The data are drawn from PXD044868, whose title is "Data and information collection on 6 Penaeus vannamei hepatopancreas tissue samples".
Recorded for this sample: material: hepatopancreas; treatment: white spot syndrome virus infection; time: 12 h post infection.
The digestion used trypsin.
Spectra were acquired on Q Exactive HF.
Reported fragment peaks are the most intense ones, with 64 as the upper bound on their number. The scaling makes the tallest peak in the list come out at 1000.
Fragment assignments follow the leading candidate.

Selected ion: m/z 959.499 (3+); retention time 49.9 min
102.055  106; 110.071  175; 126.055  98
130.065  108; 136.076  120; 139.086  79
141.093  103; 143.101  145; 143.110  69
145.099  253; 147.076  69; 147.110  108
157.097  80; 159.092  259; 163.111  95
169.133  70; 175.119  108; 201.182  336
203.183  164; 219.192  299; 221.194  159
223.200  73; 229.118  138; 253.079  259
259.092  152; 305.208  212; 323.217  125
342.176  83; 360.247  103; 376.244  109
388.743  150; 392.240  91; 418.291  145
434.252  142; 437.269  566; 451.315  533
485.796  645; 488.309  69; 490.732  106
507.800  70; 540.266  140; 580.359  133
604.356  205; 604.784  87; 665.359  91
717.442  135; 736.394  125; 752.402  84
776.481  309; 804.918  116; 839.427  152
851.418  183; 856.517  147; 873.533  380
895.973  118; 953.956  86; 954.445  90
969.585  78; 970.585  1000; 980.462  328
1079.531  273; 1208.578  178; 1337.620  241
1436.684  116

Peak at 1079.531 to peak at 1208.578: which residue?
Gap of 129.047 observed, consistent with residue mass 129.043 for glutamate (E).

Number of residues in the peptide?
Number of residues: 21.

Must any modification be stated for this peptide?
Yes, the peptide has an iTRAQ 8-plex tag on the N-terminus and an iTRAQ 8-plex tag on K21.

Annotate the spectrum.
y1 +K(+304.21) 451.315 | y2 +E 580.359 | y4 +PV 776.481 | y4++ 388.743 | y5 +P 873.533 | y5++ 437.269 | y6 +P 970.585 | y6++ 485.796 | b1 +(+304.21)-S 392.240 | b3 +SW 665.359 | b4 +A 736.394 | b5 +D 851.418 | b6 +E 980.462 | b7 +V 1079.531 | b8 +E 1208.578 | b9 +E 1337.620 | b10 +V 1436.684 | y5-NH3 856.517 | EV internal 229.118 | EE internal 259.092 | GGNL internal 342.176 | immonium E 102.055 | immonium W 159.092

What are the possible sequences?
(+304.21)-SSWADEVEEVEGGNLPPPVEK(+304.21) (prob. 99%)

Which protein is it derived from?
Eukaryotic translation initiation factor 3 subunit G (C7M84_022326, A0A3R7QN85), residues 10 to 30.